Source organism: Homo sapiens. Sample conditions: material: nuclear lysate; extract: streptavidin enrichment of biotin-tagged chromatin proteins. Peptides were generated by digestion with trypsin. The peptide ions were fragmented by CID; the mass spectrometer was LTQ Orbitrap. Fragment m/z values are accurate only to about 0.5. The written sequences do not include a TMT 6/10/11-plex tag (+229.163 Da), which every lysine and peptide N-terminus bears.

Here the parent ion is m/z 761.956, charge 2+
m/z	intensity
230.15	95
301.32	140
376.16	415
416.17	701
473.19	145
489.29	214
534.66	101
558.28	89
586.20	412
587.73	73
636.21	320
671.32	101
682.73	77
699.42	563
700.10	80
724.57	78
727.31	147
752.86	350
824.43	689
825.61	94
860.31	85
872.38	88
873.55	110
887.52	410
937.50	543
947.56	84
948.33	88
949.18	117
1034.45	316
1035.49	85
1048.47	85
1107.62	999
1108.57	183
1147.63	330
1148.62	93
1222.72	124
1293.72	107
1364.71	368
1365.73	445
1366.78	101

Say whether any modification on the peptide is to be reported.
None to report.

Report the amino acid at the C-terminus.
That is lysine (K).

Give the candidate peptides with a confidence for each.
ADGLLGMFLK - 99%

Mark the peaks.
y1 = 376.16 | y2 = 489.29 | y3 = 636.21 | y5 = 824.43 | y6 = 937.50 | y8 = 1107.62 | y9 = 1222.72 | b1 = 301.32 | b2 = 416.17 | b3 = 473.19 | b4 = 586.20 | b5 = 699.42 | b7 = 887.52 | b8 = 1034.45 | b9 = 1147.63 | a4 = 558.28 | a5 = 671.32 | p-H2O++ = 752.86 | y5 13C = 825.61 | b8 13C = 1035.49 | y8 13C = 1108.57 | b9 13C = 1148.62

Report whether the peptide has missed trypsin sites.
It has none.

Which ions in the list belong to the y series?
y1, y2, y3, y5, y6, y8 and y9.

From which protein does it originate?
ER membrane protein complex subunit 1 (EMC1, Q8N766), residues 477 to 486.

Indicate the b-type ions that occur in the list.
b1, b2, b3, b4, b5, b7, b8 and b9.